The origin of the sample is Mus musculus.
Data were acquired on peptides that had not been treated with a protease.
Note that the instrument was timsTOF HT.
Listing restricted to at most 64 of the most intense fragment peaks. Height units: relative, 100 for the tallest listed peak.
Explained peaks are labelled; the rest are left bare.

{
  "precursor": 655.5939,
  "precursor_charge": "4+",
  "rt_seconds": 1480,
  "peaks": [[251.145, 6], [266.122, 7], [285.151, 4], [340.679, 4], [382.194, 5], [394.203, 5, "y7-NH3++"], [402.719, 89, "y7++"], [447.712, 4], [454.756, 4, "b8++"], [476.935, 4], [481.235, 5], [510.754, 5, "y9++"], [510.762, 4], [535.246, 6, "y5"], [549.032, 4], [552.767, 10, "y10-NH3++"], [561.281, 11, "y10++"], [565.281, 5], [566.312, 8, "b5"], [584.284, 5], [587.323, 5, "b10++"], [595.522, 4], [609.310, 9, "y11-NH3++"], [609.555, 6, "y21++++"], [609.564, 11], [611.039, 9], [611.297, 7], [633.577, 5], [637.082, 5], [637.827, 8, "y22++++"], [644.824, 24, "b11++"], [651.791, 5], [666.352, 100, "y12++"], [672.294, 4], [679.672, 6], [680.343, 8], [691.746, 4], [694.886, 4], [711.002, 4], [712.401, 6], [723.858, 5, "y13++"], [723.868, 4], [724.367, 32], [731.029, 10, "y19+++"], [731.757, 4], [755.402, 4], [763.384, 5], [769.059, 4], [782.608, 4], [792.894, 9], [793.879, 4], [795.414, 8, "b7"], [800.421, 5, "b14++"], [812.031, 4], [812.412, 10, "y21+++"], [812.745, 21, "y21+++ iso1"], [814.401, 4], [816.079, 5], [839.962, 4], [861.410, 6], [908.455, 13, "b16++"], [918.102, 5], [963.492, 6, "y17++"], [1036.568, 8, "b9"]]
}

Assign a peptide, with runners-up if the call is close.
ALMLHQTIQHDPLTTDLRSSADR
Confidence: secure
Alternative assignments: none close